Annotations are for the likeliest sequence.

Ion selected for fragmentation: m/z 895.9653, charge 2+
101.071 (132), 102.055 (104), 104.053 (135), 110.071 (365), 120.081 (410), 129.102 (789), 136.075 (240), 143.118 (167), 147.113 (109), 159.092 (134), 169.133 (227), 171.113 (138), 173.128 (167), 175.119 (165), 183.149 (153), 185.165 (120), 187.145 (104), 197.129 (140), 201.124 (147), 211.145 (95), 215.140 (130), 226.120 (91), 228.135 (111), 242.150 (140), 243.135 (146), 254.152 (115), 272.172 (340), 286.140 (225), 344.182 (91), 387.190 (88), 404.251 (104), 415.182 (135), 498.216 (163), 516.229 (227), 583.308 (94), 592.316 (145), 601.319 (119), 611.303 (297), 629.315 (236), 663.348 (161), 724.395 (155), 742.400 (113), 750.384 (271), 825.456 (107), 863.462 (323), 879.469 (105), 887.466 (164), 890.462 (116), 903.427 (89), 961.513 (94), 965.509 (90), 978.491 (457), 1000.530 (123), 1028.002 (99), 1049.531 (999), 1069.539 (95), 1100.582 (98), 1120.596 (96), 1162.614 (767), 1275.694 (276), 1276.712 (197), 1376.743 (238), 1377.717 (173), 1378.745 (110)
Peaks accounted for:
147.11 → y1
404.25 → y3
592.32 → y5
663.35 → y6
750.38 → y7
863.46 → y8
978.49 → y9
1049.53 → y10
1162.61 → y11
1275.69 → y12
1376.74 → y13
286.14 → b3
415.18 → b4
516.23 → b5
629.32 → b6
742.40 → b7
129.10 → y1-H2O
498.22 → b5-H2O
611.30 → b6-H2O
724.40 → b7-H2O
387.19 → a4
601.32 → a6
173.13 → internal-LS-CO
187.15 → internal-TL-CO
197.13 → internal-TL-H2O
201.12 → internal-LS
215.14 → internal-TL
243.14 → internal-LE
344.18 → internal-LET
102.06 → Imm-E
104.05 → Imm-M
Candidate: GDLETLLADLSAGMKEK
Est. probability: 99%
Chemical formula: C76H131N19O28S | Calculated mass: 1789.9132 Da | Precursor mass error: +1.6 ppm | Share of listed intensity explained: 60% | Cleavages seen: 12 of 16 | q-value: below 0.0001 | Protein's organism: Akkermansia muciniphila | Neutral mass: 1789.916 Da

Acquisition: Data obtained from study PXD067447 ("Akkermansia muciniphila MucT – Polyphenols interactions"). The sample under study is from Akkermansia muciniphila ATCC BAA-835. Sample details: strain: MucT (ATCC BAA-835); material: cells; medium: basal medium; treatment: vehicle control; time: 21 h. The protease used was trypsin. Setup: Orbitrap Exploris 480, HCD.